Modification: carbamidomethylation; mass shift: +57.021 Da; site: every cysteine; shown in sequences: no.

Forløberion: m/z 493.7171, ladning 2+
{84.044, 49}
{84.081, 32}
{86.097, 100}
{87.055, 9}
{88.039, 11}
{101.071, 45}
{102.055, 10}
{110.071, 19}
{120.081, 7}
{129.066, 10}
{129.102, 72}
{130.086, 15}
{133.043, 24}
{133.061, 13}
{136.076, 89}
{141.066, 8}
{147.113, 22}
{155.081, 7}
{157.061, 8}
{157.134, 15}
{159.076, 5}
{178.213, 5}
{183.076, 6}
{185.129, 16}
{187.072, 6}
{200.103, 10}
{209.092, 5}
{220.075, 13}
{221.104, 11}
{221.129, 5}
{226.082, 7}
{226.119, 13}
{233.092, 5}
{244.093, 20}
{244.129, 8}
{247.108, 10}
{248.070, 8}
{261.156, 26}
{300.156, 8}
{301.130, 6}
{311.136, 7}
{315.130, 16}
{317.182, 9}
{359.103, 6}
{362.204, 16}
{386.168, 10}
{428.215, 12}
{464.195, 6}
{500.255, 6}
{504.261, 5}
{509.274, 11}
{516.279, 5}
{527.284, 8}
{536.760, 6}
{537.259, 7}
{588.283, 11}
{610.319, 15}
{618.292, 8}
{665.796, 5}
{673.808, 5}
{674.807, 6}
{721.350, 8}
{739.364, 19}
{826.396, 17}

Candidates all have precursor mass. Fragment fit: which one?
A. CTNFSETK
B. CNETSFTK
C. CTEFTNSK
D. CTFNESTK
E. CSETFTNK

Answer: E
b and y ions matched to peaks: 2 for A, 2 for B, 2 for C, 2 for D and 8 for E.

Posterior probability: 99%
Fragment matches:
129.102 y_1-18
84.044 imm E-18
84.081 imm K-17
261.156 y_2
133.043 a_1
147.113 y_1
739.364 y_6
826.396 y_7
362.204 y_3
130.086 y_1-17
610.319 y_5
220.075 a_2
509.274 y_4
102.055 imm E
87.055 imm N
248.070 b_2
244.129 y_2-17
721.350 y_6-18
120.081 imm F
359.103 b_3-18